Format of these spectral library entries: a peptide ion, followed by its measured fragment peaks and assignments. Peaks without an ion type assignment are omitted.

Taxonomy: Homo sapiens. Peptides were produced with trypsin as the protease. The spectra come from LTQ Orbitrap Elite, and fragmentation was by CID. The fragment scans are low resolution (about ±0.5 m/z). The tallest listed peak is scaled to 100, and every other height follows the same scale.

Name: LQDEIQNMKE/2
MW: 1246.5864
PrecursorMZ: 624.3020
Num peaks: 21
225.24 7 b(2)-NH3
242.26 37 b(2)
276.20 26 y(2)
407.25 16 y(3)
458.22 14 a(4)
486.29 20 b(4)
521.31 26 y(4)
581.33 10 b(5)-H2O
599.29 26 b(5)
615.77 60 precursor-H2O 2+
649.36 24 y(5)
650.39 8 y(5) iso1
727.51 14 b(6)
762.49 35 y(6)
841.57 11 b(7)
891.48 26 y(7)
955.51 23 b(8)-NH3
972.39 27 b(8)
973.52 10 b(8) iso1
1006.51 100 y(8)
1007.56 36 y(8) iso1
Reliability: 0.99